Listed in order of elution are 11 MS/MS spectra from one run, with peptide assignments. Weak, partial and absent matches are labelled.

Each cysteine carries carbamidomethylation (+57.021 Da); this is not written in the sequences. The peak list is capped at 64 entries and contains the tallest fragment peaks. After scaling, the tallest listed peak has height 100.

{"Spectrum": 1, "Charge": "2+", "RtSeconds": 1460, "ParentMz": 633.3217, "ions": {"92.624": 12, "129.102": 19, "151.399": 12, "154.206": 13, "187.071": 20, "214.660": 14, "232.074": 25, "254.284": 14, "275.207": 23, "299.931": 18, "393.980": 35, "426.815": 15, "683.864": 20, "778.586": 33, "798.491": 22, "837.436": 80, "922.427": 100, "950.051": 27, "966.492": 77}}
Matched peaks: 837.44 is y7, 966.49 is y8, 275.21 is y2, 187.07 is b2, 129.10 is y1-H2O
Likeliest peptide: DAIEGNYIDKK (0.90)
Error: -0.9 ppm
Share of listed intensity explained: 38%

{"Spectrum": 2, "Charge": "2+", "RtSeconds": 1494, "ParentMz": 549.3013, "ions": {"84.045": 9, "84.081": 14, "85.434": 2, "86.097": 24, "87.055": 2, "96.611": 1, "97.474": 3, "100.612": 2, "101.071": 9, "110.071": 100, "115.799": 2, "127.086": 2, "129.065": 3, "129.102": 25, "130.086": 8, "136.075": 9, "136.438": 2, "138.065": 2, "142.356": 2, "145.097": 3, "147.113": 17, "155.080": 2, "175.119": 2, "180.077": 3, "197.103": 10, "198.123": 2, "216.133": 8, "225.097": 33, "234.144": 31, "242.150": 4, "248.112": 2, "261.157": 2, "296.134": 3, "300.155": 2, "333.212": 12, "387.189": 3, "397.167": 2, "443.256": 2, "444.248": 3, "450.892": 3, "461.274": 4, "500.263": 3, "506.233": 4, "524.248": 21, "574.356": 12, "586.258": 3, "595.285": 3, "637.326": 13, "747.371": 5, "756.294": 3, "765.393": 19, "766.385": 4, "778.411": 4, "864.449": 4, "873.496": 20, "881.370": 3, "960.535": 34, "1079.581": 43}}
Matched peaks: 110.07 is H immonium, 960.54 is y9, 225.10 is b2, 234.14 is y2, 129.10 is y1-H2O, 86.10 is L/I immonium, 524.25 is b5, 873.50 is y8, 765.39 is b7, 147.11 is y1, 84.08 is K-NH3 immonium, 637.33 is b6, 333.21 is y3, 574.36 is y5, 197.10 is a2, 101.07 is Q immonium, 84.05 is Q-NH3 immonium, 130.09 is y1-NH3, 216.13 is y2-H2O, 747.37 is b7-H2O, 506.23 is b5-H2O, 461.27 is y4, 864.45 is b8, 242.15 is internal-IQ, 444.25 is y4-NH3, 387.19 is internal-SALD, 296.13 is b3, 443.26 is y4-H2O, 300.16 is internal-ALD
Likeliest peptide: HSALDIQVSK (0.99)
Error: +0.3 ppm
Share of listed intensity explained: 79%

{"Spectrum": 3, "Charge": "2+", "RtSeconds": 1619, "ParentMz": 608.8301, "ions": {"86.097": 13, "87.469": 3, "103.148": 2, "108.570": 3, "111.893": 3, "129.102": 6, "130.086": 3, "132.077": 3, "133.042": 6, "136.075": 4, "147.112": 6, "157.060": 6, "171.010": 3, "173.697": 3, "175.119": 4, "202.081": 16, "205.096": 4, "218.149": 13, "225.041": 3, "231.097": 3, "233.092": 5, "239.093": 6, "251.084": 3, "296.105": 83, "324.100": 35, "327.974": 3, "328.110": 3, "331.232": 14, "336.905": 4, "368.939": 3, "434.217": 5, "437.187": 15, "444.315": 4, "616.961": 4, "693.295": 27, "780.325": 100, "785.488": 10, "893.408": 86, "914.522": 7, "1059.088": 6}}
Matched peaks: 202.08 is b2, 331.23 is y3, 86.10 is L/I immonium, 218.15 is y2, 785.49 is y7, 914.52 is y8, 147.11 is y1, 129.10 is y1-H2O, 444.32 is y4, 130.09 is y1-NH3
Likeliest peptide: SNTEQNVILAK (0.99)
Error: -0.2 ppm
Share of listed intensity explained: 18%
Looks chimeric with: CYLSGSDCVR [z=2] - 175.12 is y1, 324.10 is b2, 434.22 is y3, 693.30 is y6, 780.33 is y7, 893.41 is y8

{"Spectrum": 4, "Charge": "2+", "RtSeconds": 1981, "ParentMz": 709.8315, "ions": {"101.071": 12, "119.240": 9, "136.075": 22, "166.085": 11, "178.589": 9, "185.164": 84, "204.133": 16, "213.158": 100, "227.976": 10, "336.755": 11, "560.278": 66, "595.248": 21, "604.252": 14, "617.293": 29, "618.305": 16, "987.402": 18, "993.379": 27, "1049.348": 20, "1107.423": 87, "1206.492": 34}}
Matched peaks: 213.16 is b2, 1107.42 is y10, 185.16 is a2, 1206.49 is y11, 993.38 is y9, 595.25 is y11-NH3²⁺, 987.40 is b9, 204.13 is y2
Likeliest peptide: VLVNDNGCDLDGK (0.90)
Error: -1.6 ppm
Share of listed intensity explained: 63%

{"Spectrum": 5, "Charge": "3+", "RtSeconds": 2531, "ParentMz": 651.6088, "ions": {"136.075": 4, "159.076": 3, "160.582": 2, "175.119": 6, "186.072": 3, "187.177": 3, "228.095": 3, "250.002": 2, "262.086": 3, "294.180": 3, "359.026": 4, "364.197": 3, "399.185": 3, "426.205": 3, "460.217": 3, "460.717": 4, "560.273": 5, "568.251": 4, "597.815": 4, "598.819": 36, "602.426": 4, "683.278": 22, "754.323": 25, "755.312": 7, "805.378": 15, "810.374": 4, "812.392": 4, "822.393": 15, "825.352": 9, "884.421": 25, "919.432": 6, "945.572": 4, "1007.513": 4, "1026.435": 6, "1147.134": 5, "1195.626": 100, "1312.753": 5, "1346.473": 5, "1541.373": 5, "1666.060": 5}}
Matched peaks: 683.28 is y5, 825.35 is y7, 1026.44 is y9, 568.25 is y4, 294.18 is y2, 228.10 is b3-H2O, 159.08 is b2
Likeliest peptide: TGSVTCSSFSNAADCNFK (0.90)
Error: +0.3 ppm
Share of listed intensity explained: 13%

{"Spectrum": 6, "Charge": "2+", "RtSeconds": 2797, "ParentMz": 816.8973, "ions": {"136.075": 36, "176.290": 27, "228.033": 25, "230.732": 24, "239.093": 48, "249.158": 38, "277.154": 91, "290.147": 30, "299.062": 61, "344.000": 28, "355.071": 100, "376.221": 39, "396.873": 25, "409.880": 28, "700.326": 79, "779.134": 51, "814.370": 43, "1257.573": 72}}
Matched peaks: 277.15 is b2, 700.33 is y6, 1257.57 is y11, 814.37 is y7, 376.22 is b3, 249.16 is a2, 136.08 is Y immonium, 290.15 is y2
Likeliest peptide: YLVIDNTNPTPDDR (0.90)
Error: +0.6 ppm
Share of listed intensity explained: 51%

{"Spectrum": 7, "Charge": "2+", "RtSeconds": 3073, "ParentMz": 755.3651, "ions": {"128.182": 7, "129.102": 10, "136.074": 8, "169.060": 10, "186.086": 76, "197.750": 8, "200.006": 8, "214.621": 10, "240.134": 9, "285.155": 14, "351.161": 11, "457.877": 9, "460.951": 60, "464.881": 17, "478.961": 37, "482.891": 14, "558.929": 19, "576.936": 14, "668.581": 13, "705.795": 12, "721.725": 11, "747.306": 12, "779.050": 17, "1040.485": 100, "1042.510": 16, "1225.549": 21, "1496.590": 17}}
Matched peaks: 1040.49 is y8, 186.09 is b2, 285.16 is b3, 129.10 is y1-H2O, 169.06 is b2-NH3, 136.07 is Y immonium
Likeliest peptide: GQVGQPLDYEEFK (0.90)
Error: +0.6 ppm
Share of listed intensity explained: 39%

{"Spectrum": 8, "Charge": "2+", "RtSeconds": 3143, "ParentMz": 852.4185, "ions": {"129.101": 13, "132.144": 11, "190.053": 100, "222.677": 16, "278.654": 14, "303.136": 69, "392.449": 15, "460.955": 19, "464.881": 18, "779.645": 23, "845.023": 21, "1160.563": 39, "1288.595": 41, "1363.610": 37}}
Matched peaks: 190.05 is b1, 303.14 is b2, 1288.60 is y10, 1160.56 is y9
Likeliest peptide: (ac)-M(ox)ILQQDLEEDQKR (0.90)
Error: +1.7 ppm
Share of listed intensity explained: 57%

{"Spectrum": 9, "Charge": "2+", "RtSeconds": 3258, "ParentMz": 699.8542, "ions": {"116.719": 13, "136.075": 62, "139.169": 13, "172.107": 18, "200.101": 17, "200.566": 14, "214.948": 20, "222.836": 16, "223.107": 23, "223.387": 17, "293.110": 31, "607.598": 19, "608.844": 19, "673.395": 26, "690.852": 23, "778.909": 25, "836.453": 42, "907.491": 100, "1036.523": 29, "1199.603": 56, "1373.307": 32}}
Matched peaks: 907.49 is y8, 136.08 is Y immonium, 1199.60 is y10, 836.45 is y7, 293.11 is internal-YE, 1036.52 is y9, 673.40 is y6, 690.85 is parent-H2O²⁺, 172.11 is a2, 200.10 is b2
Likeliest peptide: QAYEAYSALLNR (0.90)
Error: -0.1 ppm
Share of listed intensity explained: 66%

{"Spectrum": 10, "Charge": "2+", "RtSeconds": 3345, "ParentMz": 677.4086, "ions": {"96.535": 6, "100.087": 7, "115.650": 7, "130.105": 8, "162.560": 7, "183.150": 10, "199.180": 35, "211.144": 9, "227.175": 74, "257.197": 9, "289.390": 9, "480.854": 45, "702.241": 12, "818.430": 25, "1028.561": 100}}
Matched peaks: 1028.56 is y9, 227.18 is b2, 199.18 is a2, 818.43 is y7, 183.15 is internal-PL-CO, 211.14 is internal-PL
Likeliest peptide: LLVPLSTQIQNK (0.90)
Error: -0.1 ppm
Share of listed intensity explained: 70%

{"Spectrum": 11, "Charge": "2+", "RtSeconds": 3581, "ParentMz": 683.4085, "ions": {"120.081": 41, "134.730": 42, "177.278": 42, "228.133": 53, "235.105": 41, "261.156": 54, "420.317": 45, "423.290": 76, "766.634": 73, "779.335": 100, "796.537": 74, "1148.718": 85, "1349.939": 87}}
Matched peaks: 796.54 is y7, 261.16 is y2, 228.13 is b2
Likeliest peptide: INENVPIVLINK (0.80)

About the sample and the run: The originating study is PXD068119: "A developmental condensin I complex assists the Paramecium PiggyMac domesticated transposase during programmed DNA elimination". The sample was prepared from Paramecium tetraurelia. Digestion enzyme: trypsin. Mass spectrometer: timsTOF Pro 2.